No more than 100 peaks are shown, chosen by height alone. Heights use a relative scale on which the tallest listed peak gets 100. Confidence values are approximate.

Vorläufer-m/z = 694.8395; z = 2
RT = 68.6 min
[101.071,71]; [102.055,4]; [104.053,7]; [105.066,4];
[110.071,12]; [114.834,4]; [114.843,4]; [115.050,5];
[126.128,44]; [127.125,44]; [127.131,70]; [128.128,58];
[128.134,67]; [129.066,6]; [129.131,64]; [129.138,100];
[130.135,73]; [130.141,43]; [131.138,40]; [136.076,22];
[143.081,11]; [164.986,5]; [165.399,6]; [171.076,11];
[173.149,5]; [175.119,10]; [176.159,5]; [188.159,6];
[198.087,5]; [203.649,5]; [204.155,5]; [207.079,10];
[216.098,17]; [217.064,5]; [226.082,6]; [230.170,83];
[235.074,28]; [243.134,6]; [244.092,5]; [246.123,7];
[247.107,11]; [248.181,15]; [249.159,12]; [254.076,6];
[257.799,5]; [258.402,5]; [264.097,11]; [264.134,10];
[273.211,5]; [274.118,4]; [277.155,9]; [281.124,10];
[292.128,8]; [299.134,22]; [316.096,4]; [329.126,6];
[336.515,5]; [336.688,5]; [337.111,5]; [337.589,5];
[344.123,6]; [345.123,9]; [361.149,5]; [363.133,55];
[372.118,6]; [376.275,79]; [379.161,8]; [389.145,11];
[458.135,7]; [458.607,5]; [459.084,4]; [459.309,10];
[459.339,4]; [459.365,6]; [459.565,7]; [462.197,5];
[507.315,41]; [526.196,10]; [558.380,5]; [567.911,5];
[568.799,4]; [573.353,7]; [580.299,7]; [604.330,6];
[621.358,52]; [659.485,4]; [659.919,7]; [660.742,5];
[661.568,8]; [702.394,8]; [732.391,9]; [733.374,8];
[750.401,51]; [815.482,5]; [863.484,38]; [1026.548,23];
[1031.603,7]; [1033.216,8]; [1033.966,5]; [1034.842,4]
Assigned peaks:
ion	m/z
reporter ion	129.138
tag ion	230.170
y_1	376.275
reporter ion	130.135
immonium Q	101.071
reporter ion	127.131
reporter ion	128.134
reporter ion	129.131
reporter ion	128.128
b_3	363.133
y_3	621.358
y_4	750.401
reporter ion	127.125
reporter ion	126.128
reporter ion	130.141
y_2	507.315
reporter ion	131.138
y_5	863.484
b_2	235.074
y_6	1026.548
b_3-64	299.134
immonium Y	136.076
SQ internal	216.098
YL-28 internal	249.159
b_2-64	171.076
a_2	207.079
b_4	526.196
QY-28 internal	264.134
y_4-18	732.391
YL internal	277.155
b_3-18	345.123
y_4-17	733.374
SQY internal	379.161
QY internal	292.128
immonium M	104.053
LE internal	243.134
y_3-17	604.330
EN-18 internal	226.082
SQY-18 internal	361.149
b_2-18	217.064
EN internal	244.092
b_4-64	462.197
SQ-18 internal	198.087
immonium E	102.055
y_7-18(2+)	568.799
ID: M(+15.99)SQYLENMK(+229.16) (almost certain)
Modified residues: oxidation on M1 and a TMT 6/10/11-plex tag on K9; Molecular formula: C56[13C]4H98N13[15N]O19S2; Explained intensity: 79%; Backbone bonds with an ion: 7 of 8; Taxon: Mus musculus; Order taken from the database: M1-S2

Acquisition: The sample was sourced from Mus musculus. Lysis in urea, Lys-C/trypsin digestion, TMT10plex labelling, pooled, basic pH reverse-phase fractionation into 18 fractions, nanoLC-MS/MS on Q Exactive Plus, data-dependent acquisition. Conditions of this sample: material: primary lung fibroblasts; tmt channels: control, hypoosmotic, hyperosmotic, low temperature, high temperature (duplicates) mixed in one run. The enzyme used for digestion was trypsin. Fragmentation method: HCD.